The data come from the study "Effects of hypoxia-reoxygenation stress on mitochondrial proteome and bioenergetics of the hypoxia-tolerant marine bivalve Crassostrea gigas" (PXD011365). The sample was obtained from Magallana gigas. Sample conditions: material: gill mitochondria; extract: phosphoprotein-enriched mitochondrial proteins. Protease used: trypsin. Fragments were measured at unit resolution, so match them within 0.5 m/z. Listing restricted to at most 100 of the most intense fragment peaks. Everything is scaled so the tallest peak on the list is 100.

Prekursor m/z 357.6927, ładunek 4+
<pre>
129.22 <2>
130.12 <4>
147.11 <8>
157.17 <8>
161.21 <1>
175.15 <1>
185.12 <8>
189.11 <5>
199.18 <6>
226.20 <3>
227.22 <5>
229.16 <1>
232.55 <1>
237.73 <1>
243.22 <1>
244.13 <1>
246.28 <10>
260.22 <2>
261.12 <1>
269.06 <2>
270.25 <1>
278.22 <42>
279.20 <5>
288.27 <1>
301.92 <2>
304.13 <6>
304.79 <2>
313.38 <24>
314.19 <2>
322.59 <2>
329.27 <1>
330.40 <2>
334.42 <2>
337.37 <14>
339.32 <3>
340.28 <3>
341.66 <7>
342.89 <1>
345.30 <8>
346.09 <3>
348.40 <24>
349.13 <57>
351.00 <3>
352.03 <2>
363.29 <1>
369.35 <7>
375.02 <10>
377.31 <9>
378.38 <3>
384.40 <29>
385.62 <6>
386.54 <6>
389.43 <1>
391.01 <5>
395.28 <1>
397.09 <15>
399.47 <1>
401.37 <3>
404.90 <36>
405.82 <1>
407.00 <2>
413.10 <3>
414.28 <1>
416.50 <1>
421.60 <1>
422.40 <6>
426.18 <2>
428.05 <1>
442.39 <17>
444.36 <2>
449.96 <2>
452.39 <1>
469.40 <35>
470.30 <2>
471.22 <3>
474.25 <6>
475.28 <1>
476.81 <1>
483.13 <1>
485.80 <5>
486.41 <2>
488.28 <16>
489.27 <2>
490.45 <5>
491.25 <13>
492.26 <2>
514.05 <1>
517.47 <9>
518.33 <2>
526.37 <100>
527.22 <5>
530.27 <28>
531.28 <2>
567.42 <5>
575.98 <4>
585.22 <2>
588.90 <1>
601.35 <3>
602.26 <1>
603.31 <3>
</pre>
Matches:
1. KLHNAMLENVMK (confident, 99%)
Molecular formula: C61H106N18O17S2; Theoretical neutral mass: 1426.7425 Da; Neutral mass: 1426.742 Da
Fragment matches:
147.11,y1
246.28,y4++
278.22,y2
313.38,b8+++
348.40,b6++
377.31,y3
378.38,y3 iso1
384.40,b10+++
404.90,b7++
469.40,b8++
491.25,y4
492.26,y4 iso1
517.47,b9-H2O++
526.37,b9++